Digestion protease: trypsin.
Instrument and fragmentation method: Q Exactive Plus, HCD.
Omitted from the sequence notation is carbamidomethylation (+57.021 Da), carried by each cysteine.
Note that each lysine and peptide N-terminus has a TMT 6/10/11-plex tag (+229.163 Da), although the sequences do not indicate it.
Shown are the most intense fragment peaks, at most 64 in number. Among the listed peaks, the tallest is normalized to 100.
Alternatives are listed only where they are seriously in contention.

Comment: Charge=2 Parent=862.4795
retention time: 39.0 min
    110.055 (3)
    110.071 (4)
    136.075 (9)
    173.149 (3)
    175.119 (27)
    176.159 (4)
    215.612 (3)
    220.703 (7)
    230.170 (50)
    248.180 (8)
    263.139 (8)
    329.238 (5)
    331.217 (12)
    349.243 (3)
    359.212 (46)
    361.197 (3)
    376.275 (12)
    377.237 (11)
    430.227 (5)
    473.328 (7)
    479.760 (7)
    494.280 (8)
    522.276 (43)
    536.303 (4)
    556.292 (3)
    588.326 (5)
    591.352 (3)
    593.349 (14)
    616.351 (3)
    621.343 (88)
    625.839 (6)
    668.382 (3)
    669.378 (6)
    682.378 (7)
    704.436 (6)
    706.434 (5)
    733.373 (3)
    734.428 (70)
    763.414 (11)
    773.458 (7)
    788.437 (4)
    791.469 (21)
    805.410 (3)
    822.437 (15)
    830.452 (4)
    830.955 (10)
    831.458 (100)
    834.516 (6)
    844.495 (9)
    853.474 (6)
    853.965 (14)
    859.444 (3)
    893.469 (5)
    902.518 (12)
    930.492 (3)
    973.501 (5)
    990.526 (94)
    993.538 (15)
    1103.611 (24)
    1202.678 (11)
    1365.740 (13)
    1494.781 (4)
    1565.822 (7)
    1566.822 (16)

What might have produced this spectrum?
1. EYVIPAPHGGLWR [firm, 99%]

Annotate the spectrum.
110.071 [H immonium], 136.075 [Y immonium], 175.119 [y1], 230.170 [whole tag], 263.139 [internal YV], 331.217 [a1], 359.212 [b1], 361.197 [y2], 494.280 [a2], 522.276 [b2], 588.326 [y5], 593.349 [a3], 621.343 [b3], 625.839 [b10(2+)], 682.378 [b11(2+)], 706.434 [a4], 734.428 [b4], 805.410 [y7-NH3], 822.437 [y7], 853.474 [prec-H2O(2+)], 853.965 [prec-NH3(2+)], 893.469 [y8], 902.518 [b6], 973.501 [y9-NH3], 990.526 [y9], 1103.611 [y10], 1202.678 [y11], 1365.740 [y12]

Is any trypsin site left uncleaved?
No missed cleavages.